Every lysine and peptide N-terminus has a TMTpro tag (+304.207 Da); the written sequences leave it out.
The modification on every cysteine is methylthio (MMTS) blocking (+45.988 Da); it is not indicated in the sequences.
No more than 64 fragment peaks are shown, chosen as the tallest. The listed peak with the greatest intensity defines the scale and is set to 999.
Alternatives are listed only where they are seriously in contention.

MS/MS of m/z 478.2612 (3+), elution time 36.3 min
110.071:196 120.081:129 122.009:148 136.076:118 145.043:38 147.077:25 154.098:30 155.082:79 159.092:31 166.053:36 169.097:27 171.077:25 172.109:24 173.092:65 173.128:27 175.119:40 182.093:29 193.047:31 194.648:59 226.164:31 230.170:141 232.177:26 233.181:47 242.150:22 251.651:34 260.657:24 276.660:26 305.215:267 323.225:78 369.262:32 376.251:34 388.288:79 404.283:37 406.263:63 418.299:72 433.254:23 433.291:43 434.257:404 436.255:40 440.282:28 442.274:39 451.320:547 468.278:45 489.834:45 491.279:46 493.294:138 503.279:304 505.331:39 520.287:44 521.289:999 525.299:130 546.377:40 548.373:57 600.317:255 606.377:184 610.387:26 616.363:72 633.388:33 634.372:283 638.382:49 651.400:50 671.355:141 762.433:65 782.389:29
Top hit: ESLQACK (prob. 0.75); alternatively ESIQACK (prob. 0.25)
I/L variants: identical fragment masses.
Peak labels (top candidate): 226.164 y(1)^2, 242.150 LQ internal, 305.215 whole tag, 406.263 a(1), 434.257 b(1), 451.320 y(1), 493.294 a(2), 503.279 b(2)-H2O, 521.289 b(2), 600.317 y(2), 606.377 a(3), 616.363 b(3)-H2O, 634.372 b(3), 671.355 y(3), 762.433 b(4), 782.389 y(4)-NH3

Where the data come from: Sample origin: Homo sapiens. Sample details: strain: LNCaP; material: nuclear lysate. The digestion used trypsin. Which instrument and fragmentation? Orbitrap Exploris 480 and HCD.